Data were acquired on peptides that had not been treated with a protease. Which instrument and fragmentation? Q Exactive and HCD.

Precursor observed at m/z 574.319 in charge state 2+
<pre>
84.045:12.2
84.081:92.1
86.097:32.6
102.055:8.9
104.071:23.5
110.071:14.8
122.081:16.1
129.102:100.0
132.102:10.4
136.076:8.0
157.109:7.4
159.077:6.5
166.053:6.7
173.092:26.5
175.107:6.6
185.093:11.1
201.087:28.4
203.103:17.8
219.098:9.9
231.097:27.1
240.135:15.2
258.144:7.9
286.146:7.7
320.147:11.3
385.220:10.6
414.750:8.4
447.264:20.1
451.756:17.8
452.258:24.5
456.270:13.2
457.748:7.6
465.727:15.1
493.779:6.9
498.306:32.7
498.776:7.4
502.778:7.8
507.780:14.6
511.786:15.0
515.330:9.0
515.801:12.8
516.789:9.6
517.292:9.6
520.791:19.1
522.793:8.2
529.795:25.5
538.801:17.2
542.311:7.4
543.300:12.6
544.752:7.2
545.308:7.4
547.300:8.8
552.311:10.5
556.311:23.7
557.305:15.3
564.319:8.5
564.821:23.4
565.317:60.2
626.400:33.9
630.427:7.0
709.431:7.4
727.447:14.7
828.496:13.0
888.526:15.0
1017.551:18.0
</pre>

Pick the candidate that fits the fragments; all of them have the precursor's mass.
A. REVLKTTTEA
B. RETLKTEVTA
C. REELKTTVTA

Answer: A
Tally of matched b and y ions: 10 for A, 2 for B and 2 for C.

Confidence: confident
Annotated peaks:
  84.081 K-NH3 immonium
  565.317 p-H2O^2
  626.400 b5
  498.306 b4
  86.097 L/I immonium
  201.087 y2-H2O
  529.795 b9^2
  520.791 b9-H2O^2
  727.447 b6
  456.270 b8-H2O^2
  828.496 b7
  84.045 E-H2O immonium
  320.147 y3
  385.220 b3
  219.098 y2
  102.055 E immonium
  414.750 b7^2
  286.146 b2
  709.431 b6-H2O